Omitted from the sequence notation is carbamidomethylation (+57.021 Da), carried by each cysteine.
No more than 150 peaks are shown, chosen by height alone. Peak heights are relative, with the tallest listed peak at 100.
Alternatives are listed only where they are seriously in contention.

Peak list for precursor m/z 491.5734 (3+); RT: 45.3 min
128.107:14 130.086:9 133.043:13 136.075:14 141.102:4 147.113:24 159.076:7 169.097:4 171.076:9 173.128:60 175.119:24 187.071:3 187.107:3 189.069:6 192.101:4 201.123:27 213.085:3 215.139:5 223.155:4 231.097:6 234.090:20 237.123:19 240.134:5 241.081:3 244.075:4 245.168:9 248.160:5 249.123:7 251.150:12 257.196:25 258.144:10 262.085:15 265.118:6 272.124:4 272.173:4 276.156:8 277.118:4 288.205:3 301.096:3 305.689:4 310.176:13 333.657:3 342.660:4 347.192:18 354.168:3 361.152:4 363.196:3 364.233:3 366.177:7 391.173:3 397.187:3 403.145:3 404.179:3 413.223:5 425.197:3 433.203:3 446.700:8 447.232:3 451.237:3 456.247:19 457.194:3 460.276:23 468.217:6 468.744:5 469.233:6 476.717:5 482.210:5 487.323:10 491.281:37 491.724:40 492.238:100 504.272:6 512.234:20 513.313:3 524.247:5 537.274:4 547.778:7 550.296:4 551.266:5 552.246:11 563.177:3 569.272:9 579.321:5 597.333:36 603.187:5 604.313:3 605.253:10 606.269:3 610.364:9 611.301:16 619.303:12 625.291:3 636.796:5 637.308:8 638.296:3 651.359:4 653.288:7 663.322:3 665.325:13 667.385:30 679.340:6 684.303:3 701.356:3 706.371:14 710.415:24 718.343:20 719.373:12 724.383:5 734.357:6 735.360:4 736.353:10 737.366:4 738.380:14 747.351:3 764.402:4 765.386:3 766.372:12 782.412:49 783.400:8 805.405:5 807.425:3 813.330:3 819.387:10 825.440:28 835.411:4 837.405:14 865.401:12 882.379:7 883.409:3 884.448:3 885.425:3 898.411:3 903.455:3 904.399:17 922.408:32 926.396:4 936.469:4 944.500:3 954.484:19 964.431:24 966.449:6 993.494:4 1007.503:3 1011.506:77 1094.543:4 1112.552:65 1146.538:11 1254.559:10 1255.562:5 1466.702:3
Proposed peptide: VTCTGEDLHLAEK (prob. 99%)
Calculated monoisotopic mass: 1471.6977 Da
Precursor error: +0.5 ppm
Intensity explained: 32%
From protein: Filamin (g.36525, A0A1B6FZI9)
Precursor neutral mass: 1471.698 Da
Ion assignments: 1011.506 is y9, 1112.552 is y10, 173.128 is a2, 597.333 is y5, 825.440 is y7, 201.123 is b2, 147.113 is y1, 710.415 is y6, 460.276 is y4, 954.484 is y8, 347.192 is y3, 133.043 is imm. C(cam), 258.144 is y2-H2O, 1254.559 is y11-H2O, 130.086 is y1-NH3, 276.156 is y2, 366.177 is internal-DLH, 547.778 is y10-H2O 2+, 469.233 is y8-NH3 2+, 636.796 is y11 2+, 413.223 is y7 2+, 468.744 is y8-H2O 2+, 1255.562 is y11-H2O iso1, 579.321 is y5-H2O, 1094.543 is y10-H2O, 936.469 is y8-H2O, 993.494 is y9-H2O, 361.152 is b3, 403.145 is internal-TGED, 364.233 is internal-LHL, 807.425 is y7-H2O

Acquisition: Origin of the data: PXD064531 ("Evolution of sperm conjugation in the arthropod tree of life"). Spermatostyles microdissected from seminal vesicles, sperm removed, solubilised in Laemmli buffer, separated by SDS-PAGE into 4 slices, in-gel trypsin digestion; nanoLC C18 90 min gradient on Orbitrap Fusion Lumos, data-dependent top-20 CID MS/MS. Sample conditions: organism: Cuerna striata; material: spermatostyles (pooled from several males); extract: SDS-PAGE gel slice, in-gel tryptic digest; fraction: gel slice 2. The digesting enzyme was trypsin. The instrument was Orbitrap Fusion Lumos.